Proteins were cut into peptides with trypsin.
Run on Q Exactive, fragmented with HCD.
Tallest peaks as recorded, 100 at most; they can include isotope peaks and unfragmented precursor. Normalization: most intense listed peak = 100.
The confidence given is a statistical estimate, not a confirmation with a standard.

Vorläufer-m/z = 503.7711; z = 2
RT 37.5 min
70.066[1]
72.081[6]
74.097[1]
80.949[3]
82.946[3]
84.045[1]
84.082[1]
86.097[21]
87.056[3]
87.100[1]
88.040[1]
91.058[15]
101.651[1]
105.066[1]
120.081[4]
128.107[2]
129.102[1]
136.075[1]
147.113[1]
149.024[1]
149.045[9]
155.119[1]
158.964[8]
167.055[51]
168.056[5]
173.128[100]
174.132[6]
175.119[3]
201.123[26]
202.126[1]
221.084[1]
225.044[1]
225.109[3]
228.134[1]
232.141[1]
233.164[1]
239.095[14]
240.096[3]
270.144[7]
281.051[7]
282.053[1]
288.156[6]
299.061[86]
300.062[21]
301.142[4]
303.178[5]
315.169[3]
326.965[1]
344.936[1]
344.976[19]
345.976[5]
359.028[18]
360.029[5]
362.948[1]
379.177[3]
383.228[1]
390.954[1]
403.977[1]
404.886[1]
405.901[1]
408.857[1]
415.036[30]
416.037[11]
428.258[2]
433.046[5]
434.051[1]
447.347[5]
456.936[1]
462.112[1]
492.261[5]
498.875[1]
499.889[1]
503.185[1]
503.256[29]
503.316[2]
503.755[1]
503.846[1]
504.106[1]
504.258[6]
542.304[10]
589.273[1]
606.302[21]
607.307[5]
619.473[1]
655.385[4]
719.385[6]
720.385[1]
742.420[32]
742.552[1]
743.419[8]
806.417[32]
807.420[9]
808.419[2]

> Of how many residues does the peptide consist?
It has 9 residues.

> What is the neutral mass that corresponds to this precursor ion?
1005.528 Da, from (m/z − 1.00728) × 2.

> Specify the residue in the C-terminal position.
R (arginine).

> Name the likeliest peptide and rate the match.
SISINLM(+15.99)GR, firm, 99%

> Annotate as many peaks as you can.
immonium L/I = 86.097; immonium N = 87.056; immonium L/I M+1 = 87.100; a2 = 173.128; a2 M+1 = 174.132; y1 = 175.119; b2 = 201.123; b2 M+1 = 202.126; y2 = 232.141; b3-H2O = 270.144; b3 = 288.156; internal-SIN = 315.169; y3 = 379.177; b4-H2O = 383.228; y4 = 492.261; y5-CH4SO = 542.304; y5-NH3 = 589.273; y5 = 606.302; y5 M+1 = 607.307; y6-CH4SO = 655.385; y6 = 719.385; y6 M+1 = 720.385; y7-CH4SO = 742.420; y7-CH4SO M+1 = 743.419; y7 = 806.417; y7 M+1 = 807.420; y7 M+2 = 808.419

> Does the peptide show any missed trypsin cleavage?
No missed sites.

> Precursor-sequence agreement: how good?
Compared with the calculated m/z (503.7711), the error amounts to -0.1 ppm.